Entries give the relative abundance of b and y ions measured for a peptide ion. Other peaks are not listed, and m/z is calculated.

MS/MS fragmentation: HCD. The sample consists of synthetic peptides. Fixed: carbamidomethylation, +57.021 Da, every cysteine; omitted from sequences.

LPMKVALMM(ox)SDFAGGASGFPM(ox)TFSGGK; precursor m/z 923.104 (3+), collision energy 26
[147.113, 14] [y1+]
[204.134, 3] [y2+]
[211.144, 15] [b2+]
[261.156, 10] [y3+]
[342.185, 5] [b3+]
[348.188, 24] [y4+]
[420.700, 27] [y8++]
[470.280, 4] [b4+]
[494.234, 5] [y9++]
[495.256, 12] [y5+]
[569.348, 4] [b5+]
[596.304, 19] [y6+]
[617.306, 24] [b11++]
[640.385, 13] [b6+]
[690.840, 7] [b12++]
[726.358, 5] [b13++]
[753.469, 11] [b7+]
[754.869, 5] [b14++]
[783.380, 8] [b15++]
[818.898, 6] [b16++]
[840.392, 100] [y8+]
[862.414, 4] [b17++]
[890.925, 5] [b18++]
[987.460, 12] [y9+]
[1031.545, 10] [b9+]
[1044.482, 36] [y10+]
[1118.577, 6] [b10+]
[1131.514, 36] [y11+]
[1202.551, 6] [y12+]
[1233.604, 16] [b11+]
[1259.573, 18] [y13+]
[1316.594, 38] [y14+]
[1380.672, 3] [b12+]
[1451.709, 6] [b13+]
[1565.752, 4] [b15+]

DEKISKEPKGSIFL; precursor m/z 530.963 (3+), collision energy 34
[132.102, 100] [y1+]
[245.077, 24] [b2+]
[279.170, 44] [y2+]
[373.172, 18] [b3+]
[415.716, 6] [b7++]
[464.243, 2] [b8++]
[486.256, 37] [b4+]
[528.290, 3] [b9++]
[556.801, 1] [b10++]
[573.288, 10] [b5+]
[600.317, 13] [b11++]
[656.859, 35] [b12++]
[701.383, 5] [b6+]
[730.393, 10] [b13++]
[761.456, 7] [y7+]
[830.425, 10] [b7+]
[1055.573, 1] [b9+]
[1199.627, 1] [b11+]

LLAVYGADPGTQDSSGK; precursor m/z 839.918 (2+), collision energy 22
[147.113, 6] [y1+]
[204.134, 5] [y2+]
[227.175, 24] [b2+]
[291.166, 4] [y3+]
[298.213, 47] [b3+]
[378.198, 4] [y4+]
[397.281, 41] [b4+]
[493.225, 4] [y5+]
[560.344, 23] [b5+]
[617.366, 10] [b6+]
[621.284, 4] [y6+]
[641.781, 18] [y13++]
[688.403, 14] [b7+]
[691.315, 14] [y14++]
[726.834, 17] [y15++]
[779.353, 7] [y8+]
[803.430, 34] [b8+]
[876.406, 100] [y9+]
[991.433, 31] [y10+]
[1062.470, 16] [y11+]
[1119.491, 65] [y12+]
[1282.555, 69] [y13+]
[1381.623, 7] [y14+]
[1452.660, 7] [y15+]

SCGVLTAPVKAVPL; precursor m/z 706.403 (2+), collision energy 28
[132.102, 1] [y1+]
[229.155, 100] [y2+]
[248.070, 11] [b2+]
[305.091, 14] [b3+]
[328.223, 1] [y3+]
[404.160, 10] [b4+]
[507.276, 1] [b10++]
[517.244, 3] [b5+]
[527.355, 1] [y5+]
[542.795, 4] [b11++]
[618.292, 2] [b6+]
[689.329, 4] [b7+]
[723.476, 5] [y7+]
[786.381, 1] [b8+]
[794.513, 3] [y8+]
[885.450, 2] [b9+]
[895.561, 4] [y9+]
[1008.645, 5] [y10+]
[1013.545, 1] [b10+]
[1084.582, 12] [b11+]
[1107.714, 1] [y11+]
[1164.735, 2] [y12+]
[1183.650, 37] [b12+]

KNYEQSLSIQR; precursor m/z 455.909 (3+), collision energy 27
[136.074, 1] [immonium Y]
[175.119, 5] [y1+]
[208.634, 1] [y3++]
[243.145, 1] [b2+]
[252.150, 3] [y4++]
[268.129, 1] [b4++]
[303.178, 14] [y2+]
[308.692, 2] [y5++]
[332.158, 3] [b5++]
[375.674, 4] [b6++]
[406.208, 4] [b3+]
[416.262, 17] [y3+]
[475.733, 1] [b8++]
[503.294, 100] [y4+]
[535.251, 9] [b4+]
[616.378, 14] [y5+]
[663.310, 8] [b5+]
[703.410, 13] [y6+]
[750.342, 20] [b6+]
[831.468, 1] [y7+]
[863.426, 2] [b7+]
[950.458, 1] [b8+]

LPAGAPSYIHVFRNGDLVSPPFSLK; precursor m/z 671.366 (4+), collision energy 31
[147.113, 23] [y1+]
[211.144, 37] [b2+]
[260.197, 9] [y2+]
[282.181, 12] [b3+]
[339.203, 3] [b4+]
[344.705, 20] [y6++]
[347.229, 10] [y3+]
[388.221, 6] [y7++]
[410.240, 8] [b5+]
[504.269, 10] [b10++]
[565.958, 20] [b16+++]
[591.350, 19] [y5+]
[594.325, 3] [b7+]
[603.653, 5] [b17+++]
[604.997, 25] [y16+++]
[627.338, 2] [b12++]
[636.676, 4] [b18+++]
[637.343, 3] [y12++]
[642.691, 5] [y17+++]
[665.686, 12] [b19+++]
[688.403, 47] [y6+]
[697.046, 4] [y18+++]
[715.394, 4] [y13++]
[726.057, 5] [y19+++]
[757.388, 16] [b8+]
[758.407, 100] [y20+++]
[775.435, 51] [y7+]
[779.411, 4] [b22+++]
[782.086, 10] [y21+++]
[788.928, 31] [y14++]
[801.094, 41] [y22+++]
[808.422, 3] [b23+++]
[824.773, 68] [y23+++]
[838.462, 37] [y15++]
[848.434, 19] [b16++]
[857.124, 18] [y24+++]
[870.472, 6] [b9+]
[874.503, 12] [y8+]
[904.976, 7] [b17++]
[906.991, 46] [y16++]
[963.533, 14] [y17++]
[987.587, 11] [y9+]
[1045.065, 4] [y18++]
[1088.581, 7] [y19++]
[1102.614, 4] [y10+]
[1137.108, 20] [y20++]
[1236.655, 3] [y23++]

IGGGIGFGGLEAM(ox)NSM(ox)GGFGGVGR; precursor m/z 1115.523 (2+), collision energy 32
[171.113, 11] [b2+]
[175.119, 26] [y1+]
[228.134, 17] [b3+]
[232.140, 71] [y2+]
[285.156, 100] [b4+]
[331.209, 15] [y3+]
[388.230, 33] [y4+]
[398.240, 12] [b5+]
[445.252, 72] [y5+]
[455.261, 10] [b6+]
[592.320, 25] [y6+]
[602.330, 9] [b7+]
[649.342, 26] [y7+]
[659.351, 5] [b8+]
[706.363, 61] [y8+]
[716.373, 16] [b9+]
[829.457, 5] [b10+]
[853.398, 20] [y9+]
[940.431, 25] [y10+]
[1054.474, 30] [y11+]
[1201.509, 21] [y12+]
[1272.546, 27] [y13+]
[1401.589, 20] [y14+]
[1514.673, 6] [y15+]
[1628.716, 18] [y17+]

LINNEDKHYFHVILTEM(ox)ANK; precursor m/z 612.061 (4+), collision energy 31
[147.113, 22] [y1+]
[227.175, 57] [b2+]
[261.156, 21] [y2+]
[332.193, 14] [y3+]
[355.163, 6] [y6++]
[411.705, 5] [y7++]
[471.230, 7] [b11+++]
[479.228, 24] [y4+]
[504.253, 6] [b12+++]
[608.271, 23] [y5+]
[699.331, 73] [b6+]
[702.342, 13] [y17+++]
[706.341, 88] [b11++]
[709.319, 70] [y6+]
[740.357, 100] [y18+++]
[755.875, 67] [b12++]
[778.051, 38] [y19+++]
[809.906, 16] [y13++]
[812.418, 36] [b13++]
[822.403, 95] [y7+]
[935.487, 77] [y8+]
[1034.555, 20] [y9+]

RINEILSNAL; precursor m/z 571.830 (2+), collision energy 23
[132.102, 9] [y1+]
[203.139, 17] [y2+]
[270.192, 1] [b2+]
[313.685, 5] [b5++]
[317.182, 6] [y3+]
[370.227, 22] [b6++]
[384.235, 2] [b3+]
[404.214, 10] [y4+]
[413.743, 7] [b7++]
[470.764, 10] [b8++]
[506.283, 100] [b9++]
[513.278, 8] [b4+]
[517.298, 6] [y5+]
[626.362, 43] [b5+]
[630.382, 1] [y6+]
[739.446, 63] [b6+]
[826.478, 22] [b7+]
[940.521, 40] [b8+]
[1011.558, 22] [b9+]